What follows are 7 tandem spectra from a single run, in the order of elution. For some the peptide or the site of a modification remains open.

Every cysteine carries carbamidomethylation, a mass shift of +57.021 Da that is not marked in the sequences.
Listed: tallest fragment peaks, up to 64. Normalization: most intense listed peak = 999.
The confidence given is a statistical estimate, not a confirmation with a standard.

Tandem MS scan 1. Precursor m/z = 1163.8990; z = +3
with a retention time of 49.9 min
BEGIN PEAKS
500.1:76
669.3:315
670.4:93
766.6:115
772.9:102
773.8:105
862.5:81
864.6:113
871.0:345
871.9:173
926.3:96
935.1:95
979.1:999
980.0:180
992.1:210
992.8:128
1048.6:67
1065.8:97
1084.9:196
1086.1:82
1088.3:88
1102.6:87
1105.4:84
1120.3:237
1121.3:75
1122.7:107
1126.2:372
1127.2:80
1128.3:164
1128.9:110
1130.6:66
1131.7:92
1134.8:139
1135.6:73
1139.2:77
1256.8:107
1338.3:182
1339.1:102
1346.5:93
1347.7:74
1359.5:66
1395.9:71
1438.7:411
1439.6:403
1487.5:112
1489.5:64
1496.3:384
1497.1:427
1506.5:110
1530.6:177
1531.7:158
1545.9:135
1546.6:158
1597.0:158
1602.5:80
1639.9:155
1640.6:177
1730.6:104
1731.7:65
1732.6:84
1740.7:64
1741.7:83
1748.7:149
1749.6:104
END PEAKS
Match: IPSTVDSNYQQSSVNQPVNAMSSQAAN[Deamidated]ARPTPK at M+1
Confidence: strong
Residues the ladder does not order: S3-T4, S7-N8, S13-V14, P17-V18, N19-A20, M21-N27, A28-K33
Ions assigned:
BEGIN PEAKS
500.1:76 <?>
669.3:315 <y6>
670.4:93 <y6 M+1>
766.6:115 <?>
772.9:102 <y15²⁺>
773.8:105 <?>
862.5:81 <?>
864.6:113 <?>
871.0:345 <y17²⁺>
871.9:173 <?>
926.3:96 <?>
935.1:95 <y18²⁺>
979.1:999 <?>
980.0:180 <?>
992.1:210 <y19²⁺>
992.8:128 <?>
1048.6:67 <?>
1065.8:97 <b20²⁺>
1084.9:196 <y21²⁺>
1086.1:82 <?>
1088.3:88 <?>
1102.6:87 <?>
1105.4:84 <b10>
1120.3:237 <?>
1121.3:75 <?>
1122.7:107 <?>
1126.2:372 <y32³⁺>
1127.2:80 <?>
1128.3:164 <?>
1128.9:110 <y22²⁺>
1130.6:66 <?>
1131.7:92 <?>
1134.8:139 <?>
1135.6:73 <?>
1139.2:77 <?>
1256.8:107 <y24²⁺>
1338.3:182 <y25²⁺>
1339.1:102 <?>
1346.5:93 <?>
1347.7:74 <?>
1359.5:66 <y13>
1395.9:71 <?>
1438.7:411 <y27²⁺>
1439.6:403 <?>
1487.5:112 <?>
1489.5:64 <b14-NH3>
1496.3:384 <y28²⁺>
1497.1:427 <?>
1506.5:110 <b14>
1530.6:177 <?>
1531.7:158 <?>
1545.9:135 <y29²⁺>
1546.6:158 <?>
1597.0:158 <?>
1602.5:80 <?>
1639.9:155 <y31²⁺>
1640.6:177 <?>
1730.6:104 <?>
1731.7:65 <?>
1732.6:84 <?>
1740.7:64 <y17>
1741.7:83 <y17 M+1>
1748.7:149 <b16>
1749.6:104 <b16 M+1>
END PEAKS

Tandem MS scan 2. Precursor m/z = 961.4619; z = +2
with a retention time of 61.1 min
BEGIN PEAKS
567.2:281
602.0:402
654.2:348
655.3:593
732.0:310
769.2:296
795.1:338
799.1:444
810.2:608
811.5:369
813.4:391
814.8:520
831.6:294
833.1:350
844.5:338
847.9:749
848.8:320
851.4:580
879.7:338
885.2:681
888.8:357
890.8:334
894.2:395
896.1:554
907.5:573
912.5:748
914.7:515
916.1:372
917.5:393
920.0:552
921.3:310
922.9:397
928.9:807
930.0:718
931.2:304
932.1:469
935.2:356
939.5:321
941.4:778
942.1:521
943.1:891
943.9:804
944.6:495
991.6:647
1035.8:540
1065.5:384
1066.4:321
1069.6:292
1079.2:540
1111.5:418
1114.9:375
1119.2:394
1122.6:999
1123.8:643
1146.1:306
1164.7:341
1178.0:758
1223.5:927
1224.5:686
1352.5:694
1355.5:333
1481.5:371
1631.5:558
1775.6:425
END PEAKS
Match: YYLEETGPNSISYLGSK at M+1
Confidence: weak
Ions assigned:
BEGIN PEAKS
567.2:281 <y5>
602.0:402 <?>
654.2:348 <y6>
655.3:593 <?>
732.0:310 <?>
769.2:296 <?>
795.1:338 <?>
799.1:444 <b6>
810.2:608 <?>
811.5:369 <?>
813.4:391 <?>
814.8:520 <?>
831.6:294 <?>
833.1:350 <?>
844.5:338 <?>
847.9:749 <?>
848.8:320 <?>
851.4:580 <?>
879.7:338 <?>
885.2:681 <?>
888.8:357 <?>
890.8:334 <?>
894.2:395 <?>
896.1:554 <?>
907.5:573 <?>
912.5:748 <?>
914.7:515 <?>
916.1:372 <?>
917.5:393 <?>
920.0:552 <?>
921.3:310 <?>
922.9:397 <?>
928.9:807 <?>
930.0:718 <?>
931.2:304 <?>
932.1:469 <?>
935.2:356 <?>
939.5:321 <?>
941.4:778 <?>
942.1:521 <?>
943.1:891 <?>
943.9:804 <?>
944.6:495 <?>
991.6:647 <?>
1035.8:540 <?>
1065.5:384 <y10>
1066.4:321 <y10 M+1>
1069.6:292 <?>
1079.2:540 <?>
1111.5:418 <?>
1114.9:375 <?>
1119.2:394 <?>
1122.6:999 <y11>
1123.8:643 <y11 M+1>
1146.1:306 <?>
1164.7:341 <?>
1178.0:758 <?>
1223.5:927 <y12>
1224.5:686 <y12 M+1>
1352.5:694 <y13>
1355.5:333 <?>
1481.5:371 <y14>
1631.5:558 <?>
1775.6:425 <?>
END PEAKS

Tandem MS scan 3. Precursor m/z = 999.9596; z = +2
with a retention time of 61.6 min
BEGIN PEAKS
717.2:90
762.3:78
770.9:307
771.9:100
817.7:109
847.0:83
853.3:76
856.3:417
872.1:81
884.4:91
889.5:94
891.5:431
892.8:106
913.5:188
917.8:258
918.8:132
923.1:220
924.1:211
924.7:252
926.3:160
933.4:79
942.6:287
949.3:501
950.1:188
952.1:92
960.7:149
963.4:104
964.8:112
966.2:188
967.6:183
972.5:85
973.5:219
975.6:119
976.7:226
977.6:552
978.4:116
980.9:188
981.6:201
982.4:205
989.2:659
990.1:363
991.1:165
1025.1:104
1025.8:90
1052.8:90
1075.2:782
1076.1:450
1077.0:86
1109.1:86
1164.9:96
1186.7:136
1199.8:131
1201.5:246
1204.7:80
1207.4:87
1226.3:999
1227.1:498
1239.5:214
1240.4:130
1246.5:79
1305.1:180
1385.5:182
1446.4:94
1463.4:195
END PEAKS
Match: DGDKNNDGR[Deamidated]IDFDEFLK
Confidence: very weak
Competing matches: DGDKN[Deamidated]NDGRIDFDEFLK [very weak]; DGDKNN[Deamidated]DGRIDFDEFLK [very weak]
These differ only in where the modification sits.
Ions assigned (top candidate):
BEGIN PEAKS
717.2:90 <?>
762.3:78 <?>
770.9:307 <?>
771.9:100 <?>
817.7:109 <?>
847.0:83 <?>
853.3:76 <?>
856.3:417 <y14²⁺>
872.1:81 <?>
884.4:91 <?>
889.5:94 <?>
891.5:431 <?>
892.8:106 <?>
913.5:188 <y7>
917.8:258 <?>
918.8:132 <?>
923.1:220 <?>
924.1:211 <?>
924.7:252 <?>
926.3:160 <?>
933.4:79 <y16-H2O²⁺>
942.6:287 <y16²⁺>
949.3:501 <?>
950.1:188 <?>
952.1:92 <?>
960.7:149 <?>
963.4:104 <?>
964.8:112 <?>
966.2:188 <?>
967.6:183 <?>
972.5:85 <?>
973.5:219 <b9>
975.6:119 <?>
976.7:226 <?>
977.6:552 <?>
978.4:116 <?>
980.9:188 <?>
981.6:201 <?>
982.4:205 <?>
989.2:659 <?>
990.1:363 <?>
991.1:165 <?>
1025.1:104 <?>
1025.8:90 <?>
1052.8:90 <?>
1075.2:782 <?>
1076.1:450 <?>
1077.0:86 <?>
1109.1:86 <?>
1164.9:96 <?>
1186.7:136 <?>
1199.8:131 <?>
1201.5:246 <b11>
1204.7:80 <?>
1207.4:87 <?>
1226.3:999 <?>
1227.1:498 <?>
1239.5:214 <?>
1240.4:130 <?>
1246.5:79 <?>
1305.1:180 <?>
1385.5:182 <?>
1446.4:94 <?>
1463.4:195 <b13>
END PEAKS

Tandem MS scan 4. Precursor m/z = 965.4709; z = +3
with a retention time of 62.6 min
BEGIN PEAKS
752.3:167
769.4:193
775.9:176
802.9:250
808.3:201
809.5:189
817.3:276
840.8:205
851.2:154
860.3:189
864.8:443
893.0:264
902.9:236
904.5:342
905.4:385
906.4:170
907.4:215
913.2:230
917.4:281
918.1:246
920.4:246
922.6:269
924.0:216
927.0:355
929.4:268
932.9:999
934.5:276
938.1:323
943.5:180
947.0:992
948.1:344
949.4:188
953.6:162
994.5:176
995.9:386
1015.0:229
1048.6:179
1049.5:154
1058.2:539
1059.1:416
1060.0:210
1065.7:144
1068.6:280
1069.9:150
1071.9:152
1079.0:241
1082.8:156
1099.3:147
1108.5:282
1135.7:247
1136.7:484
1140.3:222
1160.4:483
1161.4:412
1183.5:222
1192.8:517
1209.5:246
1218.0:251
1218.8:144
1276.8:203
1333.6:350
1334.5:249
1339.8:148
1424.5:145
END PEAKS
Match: GPARPSLPGAPPDEVYLSDS[Phospho]PAEPAPVK
Confidence: weak
Competing matches: GPARPSLPGAPPDEVYLS[Phospho]DSPAEPAPVK [very weak]
These differ only in where the modification sits.
Ions assigned (top candidate):
BEGIN PEAKS
752.3:167 <?>
769.4:193 <?>
775.9:176 <?>
802.9:250 <b16²⁺>
808.3:201 <y8>
809.5:189 <?>
817.3:276 <?>
840.8:205 <?>
851.2:154 <?>
860.3:189 <?>
864.8:443 <?>
893.0:264 <?>
902.9:236 <b18²⁺>
904.5:342 <b10>
905.4:385 <?>
906.4:170 <?>
907.4:215 <?>
913.2:230 <?>
917.4:281 <?>
918.1:246 <?>
920.4:246 <?>
922.6:269 <?>
924.0:216 <?>
927.0:355 <?>
929.4:268 <?>
932.9:999 <parent-H3PO4³⁺>
934.5:276 <?>
938.1:323 <?>
943.5:180 <?>
947.0:992 <?>
948.1:344 <?>
949.4:188 <?>
953.6:162 <?>
994.5:176 <?>
995.9:386 <y18²⁺>
1015.0:229 <?>
1048.6:179 <?>
1049.5:154 <?>
1058.2:539 <?>
1059.1:416 <?>
1060.0:210 <?>
1065.7:144 <?>
1068.6:280 <?>
1069.9:150 <?>
1071.9:152 <?>
1079.0:241 <?>
1082.8:156 <?>
1099.3:147 <?>
1108.5:282 <y21²⁺>
1135.7:247 <?>
1136.7:484 <?>
1140.3:222 <?>
1160.4:483 <?>
1161.4:412 <?>
1183.5:222 <?>
1192.8:517 <b23²⁺>
1209.5:246 <?>
1218.0:251 <?>
1218.8:144 <?>
1276.8:203 <b25²⁺>
1333.6:350 <?>
1334.5:249 <?>
1339.8:148 <?>
1424.5:145 <?>
END PEAKS

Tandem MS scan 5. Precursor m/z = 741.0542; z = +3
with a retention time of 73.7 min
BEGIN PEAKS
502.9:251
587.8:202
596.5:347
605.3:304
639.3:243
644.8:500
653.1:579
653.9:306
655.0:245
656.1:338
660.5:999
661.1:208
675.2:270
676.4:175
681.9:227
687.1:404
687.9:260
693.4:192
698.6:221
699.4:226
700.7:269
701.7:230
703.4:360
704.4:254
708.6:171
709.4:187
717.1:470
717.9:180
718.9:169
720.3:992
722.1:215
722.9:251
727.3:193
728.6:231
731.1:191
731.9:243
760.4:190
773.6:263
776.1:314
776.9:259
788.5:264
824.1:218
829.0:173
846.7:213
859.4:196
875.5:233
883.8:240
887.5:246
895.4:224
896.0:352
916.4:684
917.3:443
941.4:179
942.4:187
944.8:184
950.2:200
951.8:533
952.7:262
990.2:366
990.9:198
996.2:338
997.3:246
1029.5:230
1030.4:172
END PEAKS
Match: GHLDNISNN[Deamidated]LLIGAINIEN[Deamidated]GK
Confidence: very weak
Competing matches: GHLDN[Deamidated]ISNNLLIGAINIEN[Deamidated]GK [very weak]; GHLDNISN[Deamidated]NLLIGAINIEN[Deamidated]GK [very weak]
These differ only in where the modification sits.
Ions assigned (top candidate):
BEGIN PEAKS
502.9:251 <?>
587.8:202 <?>
596.5:347 <?>
605.3:304 <?>
639.3:243 <?>
644.8:500 <?>
653.1:579 <b12²⁺>
653.9:306 <?>
655.0:245 <?>
656.1:338 <?>
660.5:999 <?>
661.1:208 <?>
675.2:270 <y6>
676.4:175 <?>
681.9:227 <b13²⁺>
687.1:404 <?>
687.9:260 <?>
693.4:192 <?>
698.6:221 <?>
699.4:226 <?>
700.7:269 <?>
701.7:230 <?>
703.4:360 <?>
704.4:254 <?>
708.6:171 <?>
709.4:187 <?>
717.1:470 <?>
717.9:180 <?>
718.9:169 <?>
720.3:992 <?>
722.1:215 <?>
722.9:251 <?>
727.3:193 <?>
728.6:231 <?>
731.1:191 <?>
731.9:243 <?>
760.4:190 <?>
773.6:263 <?>
776.1:314 <?>
776.9:259 <?>
788.5:264 <y7>
824.1:218 <?>
829.0:173 <?>
846.7:213 <?>
859.4:196 <y8>
875.5:233 <?>
883.8:240 <?>
887.5:246 <b17²⁺>
895.4:224 <?>
896.0:352 <?>
916.4:684 <y9>
917.3:443 <y9 M+1>
941.4:179 <?>
942.4:187 <?>
944.8:184 <?>
950.2:200 <?>
951.8:533 <b18²⁺>
952.7:262 <?>
990.2:366 <?>
990.9:198 <?>
996.2:338 <?>
997.3:246 <?>
1029.5:230 <y10>
1030.4:172 <y10 M+1>
END PEAKS

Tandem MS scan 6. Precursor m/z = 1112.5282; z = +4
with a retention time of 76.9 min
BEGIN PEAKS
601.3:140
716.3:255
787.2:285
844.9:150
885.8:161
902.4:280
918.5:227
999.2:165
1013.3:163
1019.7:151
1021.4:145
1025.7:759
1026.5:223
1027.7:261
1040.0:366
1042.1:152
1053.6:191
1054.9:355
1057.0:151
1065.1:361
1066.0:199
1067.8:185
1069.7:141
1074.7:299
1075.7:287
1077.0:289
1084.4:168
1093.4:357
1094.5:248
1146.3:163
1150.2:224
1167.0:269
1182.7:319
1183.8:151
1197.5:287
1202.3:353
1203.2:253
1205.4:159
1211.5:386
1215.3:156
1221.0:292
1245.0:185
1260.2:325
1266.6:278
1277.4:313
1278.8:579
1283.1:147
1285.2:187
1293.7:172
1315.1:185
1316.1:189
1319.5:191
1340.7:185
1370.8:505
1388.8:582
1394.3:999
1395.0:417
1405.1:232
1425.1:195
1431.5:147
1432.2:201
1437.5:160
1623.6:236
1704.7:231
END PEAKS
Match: HEAFESDLAAHQDRVEQ[Deamidated]IAAIAQELNELDYHDAVNVNDR
Confidence: very weak
Competing matches: HEAFESDLAAHQDRVEQIAAIAQELNELDYHDAVNVNDR at M+1 [very weak]; HEAFESDLAAHQ[Deamidated]DRVEQIAAIAQELNELDYHDAVNVNDR [very weak]; HEAFESDLAAHQDRVEQIAAIAQ[Deamidated]ELNELDYHDAVNVNDR [very weak]
Ions assigned (top candidate):
BEGIN PEAKS
601.3:140 <?>
716.3:255 <y6>
787.2:285 <y7>
844.9:150 <b23³⁺ or b15-H2O²⁺>
885.8:161 <?>
902.4:280 <y8>
918.5:227 <b16²⁺>
999.2:165 <?>
1013.3:163 <?>
1019.7:151 <?>
1021.4:145 <y9-H2O>
1025.7:759 <?>
1026.5:223 <?>
1027.7:261 <?>
1040.0:366 <b18²⁺>
1042.1:152 <?>
1053.6:191 <?>
1054.9:355 <?>
1057.0:151 <?>
1065.1:361 <?>
1066.0:199 <?>
1067.8:185 <?>
1069.7:141 <?>
1074.7:299 <?>
1075.7:287 <?>
1077.0:289 <?>
1084.4:168 <?>
1093.4:357 <?>
1094.5:248 <?>
1146.3:163 <?>
1150.2:224 <y20²⁺>
1167.0:269 <b21²⁺>
1182.7:319 <b31³⁺>
1183.8:151 <?>
1197.5:287 <?>
1202.3:353 <y10>
1203.2:253 <y10 M+1>
1205.4:159 <?>
1211.5:386 <y32³⁺>
1215.3:156 <?>
1221.0:292 <b32³⁺>
1245.0:185 <?>
1260.2:325 <?>
1266.6:278 <b23²⁺>
1277.4:313 <b34³⁺>
1278.8:579 <y34³⁺>
1283.1:147 <?>
1285.2:187 <?>
1293.7:172 <?>
1315.1:185 <?>
1316.1:189 <?>
1319.5:191 <b12-NH3>
1340.7:185 <?>
1370.8:505 <y36³⁺ or y24²⁺>
1388.8:582 <?>
1394.3:999 <y37³⁺>
1395.0:417 <?>
1405.1:232 <?>
1425.1:195 <b38³⁺>
1431.5:147 <?>
1432.2:201 <?>
1437.5:160 <y38³⁺>
1623.6:236 <b29²⁺>
1704.7:231 <b30²⁺>
END PEAKS

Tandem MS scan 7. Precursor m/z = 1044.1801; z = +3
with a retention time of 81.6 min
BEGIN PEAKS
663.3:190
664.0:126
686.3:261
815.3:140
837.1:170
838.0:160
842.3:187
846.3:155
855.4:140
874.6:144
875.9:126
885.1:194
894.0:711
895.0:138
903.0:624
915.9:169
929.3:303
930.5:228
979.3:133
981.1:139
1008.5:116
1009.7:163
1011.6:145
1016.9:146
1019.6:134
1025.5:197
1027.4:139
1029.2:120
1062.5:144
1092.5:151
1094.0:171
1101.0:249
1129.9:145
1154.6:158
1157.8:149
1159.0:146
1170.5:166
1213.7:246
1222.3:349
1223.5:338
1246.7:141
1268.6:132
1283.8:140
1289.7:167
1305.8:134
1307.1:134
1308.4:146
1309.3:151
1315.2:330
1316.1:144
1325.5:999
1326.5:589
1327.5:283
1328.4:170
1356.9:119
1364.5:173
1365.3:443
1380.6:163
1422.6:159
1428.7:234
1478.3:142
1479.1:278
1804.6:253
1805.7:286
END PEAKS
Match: NGNPVAEN[Deamidated]FRVEEFSLPDALNEGQVQVR at M+1
Confidence: weak
Competing matches: NGNPVAENFRVEEFSLPDALN[Deamidated]EGQVQVR at M+1 [very weak]
Ions assigned (top candidate):
BEGIN PEAKS
663.3:190 <y12²⁺>
664.0:126 <?>
686.3:261 <y6>
815.3:140 <y7>
837.1:170 <?>
838.0:160 <?>
842.3:187 <?>
846.3:155 <b15²⁺>
855.4:140 <?>
874.6:144 <?>
875.9:126 <?>
885.1:194 <?>
894.0:711 <b16-H2O²⁺>
895.0:138 <?>
903.0:624 <b16²⁺>
915.9:169 <?>
929.3:303 <y8>
930.5:228 <?>
979.3:133 <?>
981.1:139 <?>
1008.5:116 <?>
1009.7:163 <?>
1011.6:145 <?>
1016.9:146 <?>
1019.6:134 <?>
1025.5:197 <?>
1027.4:139 <?>
1029.2:120 <?>
1062.5:144 <?>
1092.5:151 <?>
1094.0:171 <y19²⁺>
1101.0:249 <b20²⁺>
1129.9:145 <?>
1154.6:158 <?>
1157.8:149 <?>
1159.0:146 <?>
1170.5:166 <?>
1213.7:246 <b22-H2O²⁺>
1222.3:349 <b22²⁺>
1223.5:338 <?>
1246.7:141 <?>
1268.6:132 <?>
1283.8:140 <?>
1289.7:167 <?>
1305.8:134 <?>
1307.1:134 <?>
1308.4:146 <?>
1309.3:151 <?>
1315.2:330 <b24²⁺>
1316.1:144 <?>
1325.5:999 <y12>
1326.5:589 <y12 M+1>
1327.5:283 <?>
1328.4:170 <?>
1356.9:119 <?>
1364.5:173 <b25²⁺>
1365.3:443 <?>
1380.6:163 <?>
1422.6:159 <y25²⁺>
1428.7:234 <b26²⁺>
1478.3:142 <b27²⁺>
1479.1:278 <?>
1804.6:253 <b16>
1805.7:286 <b16 M+1>
END PEAKS

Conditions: Enzyme: trypsin. Precursor fragmentation: CID. MS2 resolution: low (0.5 m/z tolerance).